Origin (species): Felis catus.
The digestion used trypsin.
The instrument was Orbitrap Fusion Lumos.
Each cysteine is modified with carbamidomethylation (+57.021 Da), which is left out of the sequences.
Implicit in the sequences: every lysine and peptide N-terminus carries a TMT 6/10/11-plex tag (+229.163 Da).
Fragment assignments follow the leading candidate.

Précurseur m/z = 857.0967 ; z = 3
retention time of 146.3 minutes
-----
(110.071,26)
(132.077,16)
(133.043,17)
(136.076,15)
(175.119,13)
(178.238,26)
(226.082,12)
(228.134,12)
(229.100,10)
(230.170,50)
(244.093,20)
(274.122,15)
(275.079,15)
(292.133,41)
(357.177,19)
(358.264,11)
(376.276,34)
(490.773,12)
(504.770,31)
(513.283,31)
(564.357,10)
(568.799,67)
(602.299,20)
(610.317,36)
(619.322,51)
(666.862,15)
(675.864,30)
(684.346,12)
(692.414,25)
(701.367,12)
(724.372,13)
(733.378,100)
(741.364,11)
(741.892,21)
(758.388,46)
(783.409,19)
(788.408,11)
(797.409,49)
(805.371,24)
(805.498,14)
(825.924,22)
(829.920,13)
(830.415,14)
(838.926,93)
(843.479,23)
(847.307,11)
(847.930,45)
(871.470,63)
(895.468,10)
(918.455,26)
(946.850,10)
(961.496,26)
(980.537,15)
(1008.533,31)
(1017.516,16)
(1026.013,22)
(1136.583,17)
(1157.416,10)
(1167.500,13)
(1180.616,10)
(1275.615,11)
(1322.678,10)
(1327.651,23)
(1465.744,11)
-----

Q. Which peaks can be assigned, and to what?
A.
mz,ion
110.07,Imm-H
133.04,Imm-C(cam)
226.08,int. EN-H2O
228.13,int. LN
230.17,cleaved tag
244.09,int. EN
274.12,y2-H2O
275.08,int. NC
292.13,y2
357.18,int. LDQ
504.77,b7++
568.80,b8++
602.30,b3
610.32,b9-H2O++
619.32,b9++
666.86,b10-H2O++
675.86,b10++
684.35,b4-NH3
701.37,b4
724.37,b11-H2O++
733.38,b11++
741.36,b5-NH3
758.39,b5
788.41,b12-H2O++
797.41,b12++
838.93,b13-H2O++
843.48,a6
847.93,b13++
871.47,b6
895.47,b14-H2O++
961.50,b15++
980.54,a7
1008.53,b7
1026.01,b16++
1136.58,b8
1465.74,b11

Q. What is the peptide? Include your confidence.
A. EENVGLHQTLDQTLNELNCI (99%)
Another precursor seems to contribute: NM(+15.99)ADQIVQEICSQIQSTK (3+), giving y1 376.28, y3 564.36, y4 692.41, b5 805.37, y5 805.50, b6 918.46, y8 1180.62